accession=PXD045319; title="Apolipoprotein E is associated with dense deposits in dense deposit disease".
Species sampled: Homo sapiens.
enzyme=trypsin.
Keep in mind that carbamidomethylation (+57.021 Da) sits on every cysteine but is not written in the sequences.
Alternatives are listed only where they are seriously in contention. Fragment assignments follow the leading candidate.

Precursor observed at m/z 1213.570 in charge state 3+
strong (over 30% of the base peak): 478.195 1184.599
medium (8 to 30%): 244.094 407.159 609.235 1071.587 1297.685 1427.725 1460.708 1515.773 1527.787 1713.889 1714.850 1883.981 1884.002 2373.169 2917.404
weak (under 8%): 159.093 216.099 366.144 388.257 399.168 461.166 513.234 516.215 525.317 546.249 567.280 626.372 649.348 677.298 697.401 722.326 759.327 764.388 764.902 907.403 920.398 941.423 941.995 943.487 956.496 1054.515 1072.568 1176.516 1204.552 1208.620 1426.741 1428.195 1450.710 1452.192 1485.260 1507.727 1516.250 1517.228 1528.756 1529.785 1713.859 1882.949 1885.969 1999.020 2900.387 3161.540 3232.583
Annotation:
| m/z | ion |
|---|---|
| 159.09 | immonium W |
| 216.10 | a2 |
| 244.09 | b2 |
| 388.26 | y3 |
| 407.16 | b3 |
| 461.17 | b4-NH3 |
| 478.20 | b4 |
| 525.32 | y4 |
| 609.24 | b5 |
| 626.37 | y5 |
| 649.35 | y11²⁺ |
| 697.40 | y6 |
| 722.33 | b6 |
| 764.39 | y13²⁺ |
| 956.50 | y8 |
| 1184.60 | y10 |
| 1297.69 | y11 |
| 1426.74 | y12 |
| 1450.71 | y25-NH3²⁺ |
| 1515.77 | y26²⁺ |
| 1527.79 | y13 |
| 1713.86 | y14 |
| 1883.98 | y16 |
| 2900.39 | y25-NH3 |
| 2917.40 | y25 |
| 3161.54 | y27 |
| 3232.58 | y28 |
Candidate: NEYAMIGNNM[Oxidation]ITCINGIWTELPMCVATHQLK (confidence 99%)
Modifications: oxidation on M10; Calculated monoisotopic mass: 3637.6860 Da; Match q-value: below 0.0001; Taxon: Homo sapiens; Order not shown by the fragments: N1-E2, G7-N15, G16-I17, P22-M23, C24-V25, Q29-K31